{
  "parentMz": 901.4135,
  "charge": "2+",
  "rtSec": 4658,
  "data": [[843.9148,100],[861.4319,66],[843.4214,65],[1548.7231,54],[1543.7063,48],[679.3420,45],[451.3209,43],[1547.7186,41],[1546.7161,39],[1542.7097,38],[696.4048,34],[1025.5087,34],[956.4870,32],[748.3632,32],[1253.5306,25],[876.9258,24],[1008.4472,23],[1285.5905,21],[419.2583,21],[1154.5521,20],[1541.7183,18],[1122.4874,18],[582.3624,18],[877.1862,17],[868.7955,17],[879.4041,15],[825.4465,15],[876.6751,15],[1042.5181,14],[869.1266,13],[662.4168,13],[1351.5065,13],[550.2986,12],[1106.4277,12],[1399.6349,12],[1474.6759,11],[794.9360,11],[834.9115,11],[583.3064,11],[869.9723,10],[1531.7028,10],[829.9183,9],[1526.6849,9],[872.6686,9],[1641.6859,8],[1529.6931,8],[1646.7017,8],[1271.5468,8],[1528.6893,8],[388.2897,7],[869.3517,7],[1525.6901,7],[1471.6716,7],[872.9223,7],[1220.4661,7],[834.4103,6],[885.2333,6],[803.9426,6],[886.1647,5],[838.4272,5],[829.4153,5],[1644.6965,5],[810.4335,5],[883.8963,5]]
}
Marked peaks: 679.34 b3; 451.32 y1; 696.40 y3; 1025.51 y6-H3PO4; 956.49 y5; 748.36 b4-H3PO4; 1253.53 b8-H3PO4; 1008.45 b6-H3PO4; 1285.59 y8-H3PO4; 419.26 b1; 1154.55 y7-H3PO4; 1122.49 b7-H3PO4; 582.36 y2; 879.40 b5-H3PO4; 825.45 y4; 1351.51 b8; 550.30 b2; 1106.43 b6; 1220.47 b7
What it could be:
- [TMTpro]-NMES[Phospho]MENMK[TMTpro] (firm, 99%)
Modifications: a TMTpro tag on the N-terminus, phosphorylation on S4 and a TMTpro tag on K9; Chemical formula: C58[13C]14H123N14[15N]4O26PS3; Explained intensity: 35%; Bonds covered: 8 of 8; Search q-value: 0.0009; Source protein: tRNA (adenine(58)-N(1))-methyltransferase non-catalytic subunit TRM6 (PF3D7_0912800, Q8I324); Organism: Plasmodium falciparum; Precursor neutral mass: 1800.812 Da

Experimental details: Sample species: Plasmodium falciparum 3D7. Experimental condition: strain: 3D7; material: schizonts; treatment: compound 2 for 2 h then washout for 15 min; extract: phosphopeptides (SMOAC TiO2 and Fe-NTA), high pH reversed-phase fraction; tmt mix: PKG-GFP control, pkg T695A and pkg T695E lines (rapamycin treated), 3 biological x 2 technical replicates; fraction: 4. Enzymatic digestion was performed using trypsin. Recorded with CID fragmentation (instrument: Orbitrap Eclipse).